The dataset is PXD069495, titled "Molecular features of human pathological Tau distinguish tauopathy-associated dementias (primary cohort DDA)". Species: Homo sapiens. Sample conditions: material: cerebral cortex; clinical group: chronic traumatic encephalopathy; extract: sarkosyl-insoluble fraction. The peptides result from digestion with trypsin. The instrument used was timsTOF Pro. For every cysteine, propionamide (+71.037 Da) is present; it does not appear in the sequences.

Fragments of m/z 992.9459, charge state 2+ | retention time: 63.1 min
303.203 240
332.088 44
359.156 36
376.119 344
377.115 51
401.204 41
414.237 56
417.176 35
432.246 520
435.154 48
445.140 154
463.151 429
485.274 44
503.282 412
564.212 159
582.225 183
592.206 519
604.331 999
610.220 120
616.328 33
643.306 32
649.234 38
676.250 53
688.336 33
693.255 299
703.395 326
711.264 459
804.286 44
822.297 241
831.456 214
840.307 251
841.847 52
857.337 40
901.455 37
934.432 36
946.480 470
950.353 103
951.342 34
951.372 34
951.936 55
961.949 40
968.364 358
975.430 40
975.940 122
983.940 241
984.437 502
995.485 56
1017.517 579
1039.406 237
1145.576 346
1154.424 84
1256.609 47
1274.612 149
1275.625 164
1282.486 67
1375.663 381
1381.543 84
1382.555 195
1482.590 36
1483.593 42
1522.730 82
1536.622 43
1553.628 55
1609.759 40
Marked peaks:
| m/z | ion |
|---|---|
| 303.203 | y3 |
| 359.156 | internal TEQ |
| 376.119 | b3 |
| 401.204 | internal VTAE |
| 414.237 | y4-H2O |
| 432.246 | y4 |
| 435.154 | a4 |
| 445.140 | b4-H2O |
| 463.151 | b4 |
| 485.274 | y5-H2O |
| 503.282 | y5 |
| 582.225 | a5 |
| 592.206 | b5-H2O |
| 604.331 | y6 |
| 610.220 | b5 |
| 688.336 | y13++ |
| 693.255 | b6-H2O |
| 703.395 | y7 |
| 711.264 | b6 |
| 822.297 | b7-H2O |
| 831.456 | y8 |
| 840.307 | b7 |
| 946.480 | y9 |
| 950.353 | b8-H2O |
| 951.342 | b8-NH3 |
| 968.364 | b8 |
| 983.940 | prec-H2O++ |
| 984.437 | prec-NH3++ |
| 1017.517 | y10 |
| 1039.406 | b9 |
| 1145.576 | y11 |
| 1154.424 | b10 |
| 1256.609 | y12-H2O |
| 1274.612 | y12 |
| 1275.625 | y12 13C |
| 1282.486 | b11 |
| 1375.663 | y13 |
| 1381.543 | b12 |
| 1482.590 | b13 |
| 1483.593 | b13 13C |
| 1522.730 | y14 |
| 1536.622 | b14-NH3 |
| 1553.628 | b14 |
| 1609.759 | y15 |
Proposed peptide: (fo)-MTDSFTEQADQVTAEVGK (0.85)
Formula: C82H129N21O34S
Precursor mass error: +2.1 ppm
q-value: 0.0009
From protein: Dihydropteridine reductase (QDPR, P09417)
Location: 56-73
Organism: Homo sapiens
Neutral mass: 1983.877 Da